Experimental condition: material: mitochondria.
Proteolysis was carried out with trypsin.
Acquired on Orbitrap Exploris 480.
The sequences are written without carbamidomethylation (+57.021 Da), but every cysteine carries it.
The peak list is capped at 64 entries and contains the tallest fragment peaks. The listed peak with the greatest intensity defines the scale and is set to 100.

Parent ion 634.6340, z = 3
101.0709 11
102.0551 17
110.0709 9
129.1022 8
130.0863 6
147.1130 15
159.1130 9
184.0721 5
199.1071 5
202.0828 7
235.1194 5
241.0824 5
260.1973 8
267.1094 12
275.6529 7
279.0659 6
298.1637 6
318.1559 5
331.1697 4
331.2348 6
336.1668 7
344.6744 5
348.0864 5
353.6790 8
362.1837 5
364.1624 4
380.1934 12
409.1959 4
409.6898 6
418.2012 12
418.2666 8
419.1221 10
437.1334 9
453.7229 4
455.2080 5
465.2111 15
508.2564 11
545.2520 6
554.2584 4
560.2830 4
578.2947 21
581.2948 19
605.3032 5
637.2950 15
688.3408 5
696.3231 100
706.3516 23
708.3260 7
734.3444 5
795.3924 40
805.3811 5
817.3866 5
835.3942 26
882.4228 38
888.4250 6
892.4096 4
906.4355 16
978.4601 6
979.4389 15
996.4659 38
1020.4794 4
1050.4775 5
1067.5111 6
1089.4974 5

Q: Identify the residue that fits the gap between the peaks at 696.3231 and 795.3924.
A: The observed gap, 99.0693, agrees with the residue mass of valine (V), 99.0684.

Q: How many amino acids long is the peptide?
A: 17 residues long.

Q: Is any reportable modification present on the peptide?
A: Yes, it has dioxidation on M13.

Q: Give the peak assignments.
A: 147.11: y1 +K, 260.20: y2 +L, 331.23: y3 +A, 418.27: y4 +S, 581.29: y5 +M(diox), 696.32: y6 +D, 795.39: y7 +V, 882.42: y8 +S, 996.47: y9 +N, 1067.51: y10 +A, 199.11: b2 +TP, 336.17: b3 +H, 465.21: b4 +E, 578.29: b5 +I, 706.35: b6 +Q, 353.68: b6^2+, 835.39: b7 +E, 418.20: b7^2+, 906.44: b8 +A, 453.72: b8^2+, 1020.48: b9 +N, 554.26: b10^2+ +S, 129.10: y1-H2O, 130.09: y1-NH3, 978.46: y9-H2O, 979.44: y9-NH3, 1050.48: y10-NH3, 892.41: y16-NH3^2+, 318.16: b3-H2O, 560.28: b5-H2O, 688.34: b6-H2O, 344.67: b6-H2O^2+, 817.39: b7-H2O, 409.20: b7-H2O^2+, 409.69: b7-NH3^2+, 888.43: b8-H2O, 1089.50: b10-H2O, 545.25: b10-H2O^2+, 184.07: int(NS-H2O), 202.08: int(NS), 235.12: int(PH), 267.11: int(HE), 279.07: int(DM(diox)), 362.18: int(HEI-H2O), 364.16: int(PHE), 380.19: int(HEI), 437.13: int(DM(diox)SA), 605.30: int(PHEIQ), 734.34: int(PHEIQE), 101.07: imm. Q, 102.06: imm. E, 110.07: imm. H

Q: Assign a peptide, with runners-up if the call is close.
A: TPHEIQEANSVDM(diox)SALK
Confidence: high

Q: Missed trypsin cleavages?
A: None present.

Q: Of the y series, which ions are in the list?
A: y1, y2, y3, y4, y5, y6, y7, y8, y9 and y10.

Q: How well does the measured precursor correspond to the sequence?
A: The calculated m/z equals 634.6352; accordingly, the error equals -1.8 ppm.

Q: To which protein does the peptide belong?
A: Cytochrome b-c1 complex subunit Rieske, mitochondrial (RIP1, P08067), residues 122 to 138.